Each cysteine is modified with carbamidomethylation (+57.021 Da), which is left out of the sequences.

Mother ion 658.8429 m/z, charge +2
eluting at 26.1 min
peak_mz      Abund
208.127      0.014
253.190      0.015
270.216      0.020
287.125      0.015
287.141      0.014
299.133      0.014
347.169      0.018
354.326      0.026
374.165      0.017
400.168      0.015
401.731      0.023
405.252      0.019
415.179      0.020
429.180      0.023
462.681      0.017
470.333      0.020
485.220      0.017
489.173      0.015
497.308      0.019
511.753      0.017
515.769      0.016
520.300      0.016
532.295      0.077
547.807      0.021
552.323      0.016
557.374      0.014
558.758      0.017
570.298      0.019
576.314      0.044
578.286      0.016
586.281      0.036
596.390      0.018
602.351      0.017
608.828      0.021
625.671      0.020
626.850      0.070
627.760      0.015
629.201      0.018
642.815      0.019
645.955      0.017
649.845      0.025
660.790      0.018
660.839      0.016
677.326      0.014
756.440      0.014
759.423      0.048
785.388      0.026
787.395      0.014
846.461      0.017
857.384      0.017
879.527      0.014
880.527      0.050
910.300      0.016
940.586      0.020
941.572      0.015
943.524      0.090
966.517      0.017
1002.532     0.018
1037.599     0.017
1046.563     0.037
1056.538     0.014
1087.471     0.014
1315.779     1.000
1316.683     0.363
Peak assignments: 374.165: b5, 515.769: y8 2+, 532.295: y4, 596.390: y5-CH4SO, 649.845: p-H2O 2+, 785.388: b8, 846.461: y6, 943.524: y7
Match: TGGASPWKPM[+15.9949]LR
Match confidence: fairly confident, 90%
PTMs: oxidation on M10
Explained intensity: 10%
Bond coverage: 4 of 11
From protein: Nodulin-21 / CCC1-related protein (CCNA_00754, A0A0H3C5H0)
Species: Caulobacter vibrioides
Residues the ladder does not order: T1-A4, W7-K8, P9-R12

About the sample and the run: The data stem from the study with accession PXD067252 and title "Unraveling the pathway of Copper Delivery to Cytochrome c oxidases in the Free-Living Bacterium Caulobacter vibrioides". The specimen is from Caulobacter vibrioides NA1000. The sample was digested using trypsin. MS used: timsTOF Pro.